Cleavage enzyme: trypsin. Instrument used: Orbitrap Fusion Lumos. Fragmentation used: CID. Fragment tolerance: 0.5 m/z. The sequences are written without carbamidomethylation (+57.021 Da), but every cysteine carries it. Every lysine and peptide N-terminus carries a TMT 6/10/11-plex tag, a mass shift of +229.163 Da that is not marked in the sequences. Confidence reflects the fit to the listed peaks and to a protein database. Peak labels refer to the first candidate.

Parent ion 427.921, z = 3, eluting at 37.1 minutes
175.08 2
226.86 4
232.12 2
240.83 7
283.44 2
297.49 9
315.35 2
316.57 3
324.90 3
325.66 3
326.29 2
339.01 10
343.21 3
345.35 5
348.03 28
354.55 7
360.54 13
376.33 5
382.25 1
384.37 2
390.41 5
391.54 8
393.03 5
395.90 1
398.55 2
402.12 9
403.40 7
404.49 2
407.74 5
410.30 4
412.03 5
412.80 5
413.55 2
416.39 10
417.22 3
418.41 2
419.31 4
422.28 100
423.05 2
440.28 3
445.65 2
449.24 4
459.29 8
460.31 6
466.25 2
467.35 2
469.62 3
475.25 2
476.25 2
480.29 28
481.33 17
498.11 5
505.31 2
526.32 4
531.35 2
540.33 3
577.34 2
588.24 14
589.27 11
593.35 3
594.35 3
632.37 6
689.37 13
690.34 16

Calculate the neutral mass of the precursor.
1280.741 Da [(m/z − 1.00728) × 3].

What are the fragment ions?
459.29  y4
588.24  y5
689.37  y6
402.12  y7 2+
343.21  b1
480.29  b2
593.35  b3
297.49  b3 2+
348.03  b4 2+
339.01  b4-H2O 2+
422.28  prec-H2O 3+

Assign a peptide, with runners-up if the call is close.
- IHLTENGIR	99%

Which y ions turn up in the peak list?
y4, y5, y6 and y7.

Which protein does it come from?
Leucine--tRNA ligase, cytoplasmic (LARS1, Q9P2J5), residues 1156 to 1164.